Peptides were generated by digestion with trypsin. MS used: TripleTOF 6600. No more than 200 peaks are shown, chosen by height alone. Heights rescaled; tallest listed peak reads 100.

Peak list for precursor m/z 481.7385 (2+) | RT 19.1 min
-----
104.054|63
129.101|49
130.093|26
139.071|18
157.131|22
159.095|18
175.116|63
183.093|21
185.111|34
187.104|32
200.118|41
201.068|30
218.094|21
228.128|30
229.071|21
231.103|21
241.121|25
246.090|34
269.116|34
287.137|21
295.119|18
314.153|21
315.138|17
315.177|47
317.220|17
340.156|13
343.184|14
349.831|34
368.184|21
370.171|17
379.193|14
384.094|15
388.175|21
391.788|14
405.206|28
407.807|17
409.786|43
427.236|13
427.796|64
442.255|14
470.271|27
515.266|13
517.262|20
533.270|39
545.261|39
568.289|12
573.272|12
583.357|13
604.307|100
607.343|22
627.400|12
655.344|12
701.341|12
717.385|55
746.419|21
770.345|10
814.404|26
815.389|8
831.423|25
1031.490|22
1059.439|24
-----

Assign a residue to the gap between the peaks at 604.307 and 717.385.
gap=113.078; residue=leucine or isoleucine (L/I); residue mass=113.084

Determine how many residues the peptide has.
Residues: 8.

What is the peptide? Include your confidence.
MNLAQTER
Probability: 99%

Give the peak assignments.
175.116 y1; 405.206 y3; 533.270 y4; 604.307 y5; 717.385 y6; 831.423 y7; 246.090 b2; 287.137 y2-NH3; 388.175 y3-NH3; 515.266 y4-H2O; 814.404 y7-NH3; 770.345 b7-H2O; 218.094 a2; 104.054 imm(M)